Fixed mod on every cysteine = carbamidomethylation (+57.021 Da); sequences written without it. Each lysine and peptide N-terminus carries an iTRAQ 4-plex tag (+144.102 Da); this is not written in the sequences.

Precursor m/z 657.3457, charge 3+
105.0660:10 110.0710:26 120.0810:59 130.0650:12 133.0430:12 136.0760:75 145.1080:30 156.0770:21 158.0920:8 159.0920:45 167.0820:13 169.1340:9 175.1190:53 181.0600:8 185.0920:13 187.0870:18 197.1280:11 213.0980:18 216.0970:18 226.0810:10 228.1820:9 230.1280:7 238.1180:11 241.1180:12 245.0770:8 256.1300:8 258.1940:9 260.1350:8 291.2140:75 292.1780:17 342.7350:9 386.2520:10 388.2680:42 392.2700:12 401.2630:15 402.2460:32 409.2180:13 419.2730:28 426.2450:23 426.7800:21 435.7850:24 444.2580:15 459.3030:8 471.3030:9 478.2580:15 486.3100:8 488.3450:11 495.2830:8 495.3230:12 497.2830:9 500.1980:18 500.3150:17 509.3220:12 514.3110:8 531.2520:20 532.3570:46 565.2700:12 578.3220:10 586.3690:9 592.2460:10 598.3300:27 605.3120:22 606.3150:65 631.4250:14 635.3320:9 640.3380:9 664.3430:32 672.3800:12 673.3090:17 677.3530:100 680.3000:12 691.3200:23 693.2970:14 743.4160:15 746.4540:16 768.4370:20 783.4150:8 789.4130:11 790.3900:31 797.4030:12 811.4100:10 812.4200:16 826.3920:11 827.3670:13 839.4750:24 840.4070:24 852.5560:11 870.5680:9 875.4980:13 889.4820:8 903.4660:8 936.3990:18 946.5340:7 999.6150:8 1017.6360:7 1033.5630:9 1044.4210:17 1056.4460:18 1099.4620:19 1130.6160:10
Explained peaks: 291.21 y1 +K | 419.27 y2 +Q | 532.36 y3 +L | 631.43 y4 +V | 746.45 y5 +D | 875.50 y6 +E | 946.53 y7 +A | 1033.56 y8 +S | 1130.62 y9 +P | 292.18 b1 +F | 478.26 b2 +W | 606.32 b3 +Q | 677.35 b4 +A | 840.41 b5 +Y | 401.26 y2-H2O | 402.25 y2-NH3 | 578.32 a3 | 812.42 a5 | 238.12 int PSA-H2O | 256.13 int PSA | 500.20 int PSAED | 120.08 F immonium | 136.08 Y immonium | 159.09 W immonium | 145.11 whole tag
Interpretation: FWQAYPSAEDVLQK
Probability correct: 99%
Molecular formula: C87[13C]6H136N20[15N]2O25 | Calculated mass: 1969.0189 Da | Backbone bonds with an ion: 13 of 13 | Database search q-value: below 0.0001 | Protein's organism: Mus musculus | Precursor neutral mass: 1969.015 Da | Residues the ladder does not order: none

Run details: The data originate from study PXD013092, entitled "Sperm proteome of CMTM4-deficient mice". organism=Mus musculus. The proteins had been digested by trypsin. The instrument in this experiment was Q Exactive.